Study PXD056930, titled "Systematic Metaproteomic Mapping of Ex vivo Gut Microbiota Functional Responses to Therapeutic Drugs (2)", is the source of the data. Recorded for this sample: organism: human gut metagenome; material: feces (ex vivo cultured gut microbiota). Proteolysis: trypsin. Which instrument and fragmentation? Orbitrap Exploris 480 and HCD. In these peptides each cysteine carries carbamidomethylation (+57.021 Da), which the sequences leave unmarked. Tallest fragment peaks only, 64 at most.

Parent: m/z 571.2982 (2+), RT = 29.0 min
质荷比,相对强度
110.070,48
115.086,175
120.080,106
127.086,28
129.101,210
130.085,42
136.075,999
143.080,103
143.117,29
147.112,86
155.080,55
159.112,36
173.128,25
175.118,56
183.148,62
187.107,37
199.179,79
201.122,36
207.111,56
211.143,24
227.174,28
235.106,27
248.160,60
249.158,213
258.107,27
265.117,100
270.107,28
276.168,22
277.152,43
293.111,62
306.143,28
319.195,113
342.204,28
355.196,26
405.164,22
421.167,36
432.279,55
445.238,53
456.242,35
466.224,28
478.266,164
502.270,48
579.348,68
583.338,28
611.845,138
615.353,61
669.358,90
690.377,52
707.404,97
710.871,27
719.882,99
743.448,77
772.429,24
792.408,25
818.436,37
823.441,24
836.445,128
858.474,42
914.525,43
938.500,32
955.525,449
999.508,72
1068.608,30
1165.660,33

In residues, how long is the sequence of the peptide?
10 amino acid residues.

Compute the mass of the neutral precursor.
1140.582 Da, found by subtracting 1.00728 from the m/z and multiplying the difference by 2.

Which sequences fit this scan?
#1 AAYEQFIATK, probability 99%

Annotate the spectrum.
- 115.086: a2
- 120.080: imm(F)
- 129.101: y1-H2O
- 130.085: y1-NH3
- 136.075: imm(Y)
- 143.080: b2
- 147.112: y1
- 207.111: internal AY-CO
- 235.106: internal AY
- 248.160: y2
- 258.107: internal EQ
- 265.117: internal YE-CO
- 293.111: internal YE
- 306.143: b3
- 319.195: y3
- 421.167: internal YEQ
- 432.279: y4
- 579.348: y5
- 690.377: y6-NH3
- 707.404: y6
- 818.436: y7-H2O
- 836.445: y7
- 999.508: y8